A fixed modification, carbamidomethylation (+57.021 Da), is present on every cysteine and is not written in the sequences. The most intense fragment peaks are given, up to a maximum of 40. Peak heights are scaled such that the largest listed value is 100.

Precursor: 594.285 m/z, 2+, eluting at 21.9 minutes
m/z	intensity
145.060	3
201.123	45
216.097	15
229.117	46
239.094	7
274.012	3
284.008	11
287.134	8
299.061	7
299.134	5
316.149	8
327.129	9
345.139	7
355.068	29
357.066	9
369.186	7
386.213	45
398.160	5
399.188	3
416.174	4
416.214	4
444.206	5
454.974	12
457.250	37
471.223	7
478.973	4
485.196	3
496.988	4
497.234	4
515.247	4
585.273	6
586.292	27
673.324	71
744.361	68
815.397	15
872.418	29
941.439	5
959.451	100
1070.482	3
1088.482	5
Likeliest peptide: VESGAASEAPGGR - secure
PTMs: none | Molecular formula: C47H78N16O20 | Cleavages seen: 9 of 12 | Source protein: LBH domain-containing protein 1 (LBHD1, Q9BQE6) | Residues: 218-230 | Taxon: Homo sapiens | Measured neutral mass: 1186.555 Da | Order taken from the database: P10-R13
Ions assigned:
145.060	3	internal SG
201.123	45	a2
216.097	15	internal SGA
229.117	46	b2
239.094	7	none
274.012	3	none
284.008	11	none
287.134	8	internal SGAA
299.061	7	none
299.134	5	none
316.149	8	b3
327.129	9	none
345.139	7	internal ESGA
355.068	29	none
357.066	9	none
369.186	7	y4-NH3
386.213	45	y4
398.160	5	none
399.188	3	none
416.174	4	none
416.214	4	a5
444.206	5	b5
454.974	12	none
457.250	37	y5
471.223	7	y11-H2O²⁺
478.973	4	none
485.196	3	none
496.988	4	none
497.234	4	b6-H2O
515.247	4	b6
585.273	6	prec-H2O²⁺
586.292	27	y6
673.324	71	y7
744.361	68	y8
815.397	15	y9
872.418	29	y10
941.439	5	y11-H2O
959.451	100	y11
1070.482	3	y12-H2O
1088.482	5	y12

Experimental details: The sample material stems from Homo sapiens. Precursor fragmentation: HCD.